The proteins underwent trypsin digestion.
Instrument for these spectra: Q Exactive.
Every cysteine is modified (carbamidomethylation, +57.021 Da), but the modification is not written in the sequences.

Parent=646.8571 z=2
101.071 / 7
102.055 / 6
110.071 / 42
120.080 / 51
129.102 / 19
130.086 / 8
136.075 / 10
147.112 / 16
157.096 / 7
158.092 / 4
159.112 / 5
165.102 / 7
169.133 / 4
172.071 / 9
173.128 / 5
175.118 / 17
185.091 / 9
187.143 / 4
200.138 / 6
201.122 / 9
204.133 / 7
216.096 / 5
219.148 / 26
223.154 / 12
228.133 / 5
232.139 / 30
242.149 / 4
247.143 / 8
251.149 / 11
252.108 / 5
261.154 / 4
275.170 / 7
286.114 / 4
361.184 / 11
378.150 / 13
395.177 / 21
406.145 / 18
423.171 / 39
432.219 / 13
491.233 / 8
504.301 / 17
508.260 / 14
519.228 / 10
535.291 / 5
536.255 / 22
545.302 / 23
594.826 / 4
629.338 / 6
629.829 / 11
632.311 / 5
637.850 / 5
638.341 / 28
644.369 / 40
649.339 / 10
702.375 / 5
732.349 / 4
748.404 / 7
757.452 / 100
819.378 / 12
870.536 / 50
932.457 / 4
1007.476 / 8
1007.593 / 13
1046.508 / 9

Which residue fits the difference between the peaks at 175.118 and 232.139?
The step is 57.021; glycine (G) has residue mass 57.021 and matches it.

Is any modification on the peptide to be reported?
The answer is no.

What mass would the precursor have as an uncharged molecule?
1291.700 Da; that is (m/z − 1.00728) times 2.

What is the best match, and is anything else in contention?
NGNHIIVLAEGR
Assignment confidence: 0.99

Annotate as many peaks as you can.
y7	757.452
y8	870.536
imm. H	110.071
y6	644.369
b4	423.171
y2	232.139
prec-NH3^2	638.341
y5	545.302
b5	536.255
a4	395.177
b4-NH3	406.145
y1	175.118
y9^2	504.301
a5	508.260
y9	1007.593
y4	432.219
internal HI-CO	223.154
y3	361.184
internal HI	251.149
b6	649.339
b5-NH3	519.228
b2	172.071
b7	748.404
imm. E	102.055
internal NH	252.108
b6-NH3	632.311
prec-H2O^2	637.850
y1-NH3	158.092
b3	286.114

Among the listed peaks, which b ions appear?
b2, b3, b4, b5, b6 and b7.

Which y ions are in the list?
y1, y2, y3, y4, y5, y6, y7, y8 and y9.

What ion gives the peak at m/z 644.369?
m/z 644.369, ion y6, the last 6 residues (VLAEGR), charge 1+.

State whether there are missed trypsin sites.
There are none.